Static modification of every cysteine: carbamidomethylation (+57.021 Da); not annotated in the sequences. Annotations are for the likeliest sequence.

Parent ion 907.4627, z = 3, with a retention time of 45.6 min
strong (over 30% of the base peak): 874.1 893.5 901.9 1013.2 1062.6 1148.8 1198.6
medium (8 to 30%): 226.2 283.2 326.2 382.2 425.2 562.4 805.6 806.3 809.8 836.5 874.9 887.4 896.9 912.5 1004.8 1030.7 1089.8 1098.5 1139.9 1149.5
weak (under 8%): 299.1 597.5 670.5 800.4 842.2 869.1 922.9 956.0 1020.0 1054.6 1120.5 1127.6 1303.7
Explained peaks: 1120.5 -> y10, 805.6 -> y15++, 912.5 -> y17++, 956.0 -> y18++, 1013.2 -> y19++, 1062.6 -> y20++, 1098.5 -> y21++, 1148.8 -> y22++, 1198.6 -> y23++, 874.1 -> y25+++, 425.2 -> b4, 597.5 -> b6, 299.1 -> b6++, 836.5 -> b17++, 1303.7 -> y12-NH3, 326.2 -> b3 or y3-NH3, 1139.9 -> y22-H2O++ or y22-NH3++, 901.9 -> parent-H2O+++
Sequence: [Carbamyl]-GPQVTAVNSVDTSTAEAAPPRREAPR, probability 0.30

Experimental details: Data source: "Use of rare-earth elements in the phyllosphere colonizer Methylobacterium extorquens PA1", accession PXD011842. Source species: Methylorubrum extorquens PA1. Sample conditions: strain: PA1; material: bacterial cells; setting: in planta (Arabidopsis thaliana phyllosphere). The protease here was trypsin. Fragmentation: HCD; instrument: Orbitrap Fusion. Fragments were measured at unit resolution, so match them within 0.5 m/z.